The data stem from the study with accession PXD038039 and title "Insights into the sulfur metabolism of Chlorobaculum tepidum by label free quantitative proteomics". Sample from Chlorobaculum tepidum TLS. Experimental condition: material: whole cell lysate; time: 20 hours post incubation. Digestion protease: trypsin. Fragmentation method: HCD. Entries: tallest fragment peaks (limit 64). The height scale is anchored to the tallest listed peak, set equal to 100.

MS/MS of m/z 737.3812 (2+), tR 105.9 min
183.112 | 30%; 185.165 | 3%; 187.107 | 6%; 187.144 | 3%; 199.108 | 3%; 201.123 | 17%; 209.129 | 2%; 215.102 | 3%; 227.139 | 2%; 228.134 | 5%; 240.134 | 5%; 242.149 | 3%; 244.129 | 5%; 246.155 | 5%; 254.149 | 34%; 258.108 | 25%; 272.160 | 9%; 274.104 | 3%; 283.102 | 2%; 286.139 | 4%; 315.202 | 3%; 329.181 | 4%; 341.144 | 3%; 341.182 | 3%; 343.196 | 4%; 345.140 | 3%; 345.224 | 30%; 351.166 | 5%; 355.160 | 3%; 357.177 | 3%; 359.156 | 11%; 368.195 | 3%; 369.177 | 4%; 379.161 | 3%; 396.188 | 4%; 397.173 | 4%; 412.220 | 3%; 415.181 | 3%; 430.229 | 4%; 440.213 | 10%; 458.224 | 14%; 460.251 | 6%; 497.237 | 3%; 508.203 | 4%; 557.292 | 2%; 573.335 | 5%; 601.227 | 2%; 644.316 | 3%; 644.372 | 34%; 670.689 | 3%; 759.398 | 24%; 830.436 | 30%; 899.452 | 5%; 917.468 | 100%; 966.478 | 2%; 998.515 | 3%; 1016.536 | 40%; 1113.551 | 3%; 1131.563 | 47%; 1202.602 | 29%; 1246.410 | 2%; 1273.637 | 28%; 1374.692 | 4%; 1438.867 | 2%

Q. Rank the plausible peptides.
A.
1) VTAADVSADALDVAR (confidence 99%)

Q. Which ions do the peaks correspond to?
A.
917.47	y9
1131.56	y11
1016.54	y10
254.15	b3-H2O
644.37	y6
345.22	y3
183.11	b2-H2O
830.44	y8
1202.60	y12
1273.64	y13
258.11	int AAD
759.40	y7
201.12	b2
458.22	b5
359.16	int TAAD
440.21	b5-H2O
272.16	b3
187.11	int VS
460.25	y4
244.13	int TAA
573.34	y5
899.45	y9-H2O
246.16	y2
430.23	a5
343.20	b4
1374.69	y14
286.14	int ADV
215.10	int DV
315.20	a4
357.18	int AADV
274.10	int SAD
415.18	int DALD
1113.55	y11-H2O
345.14	int SADA
557.29	b6

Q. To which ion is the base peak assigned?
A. The ion at m/z 917.468 is y9, corresponding to the last 9 residues (SADALDVAR), charge 1+.

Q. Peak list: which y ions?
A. y2, y3, y4, y5, y6, y7, y8, y9, y10, y11, y12, y13 and y14.

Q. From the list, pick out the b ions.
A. b2, b3, b4, b5 and b6.

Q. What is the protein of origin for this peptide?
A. Release factor glutamine methyltransferase (prmC, Q8KCD5), residues 150 to 164.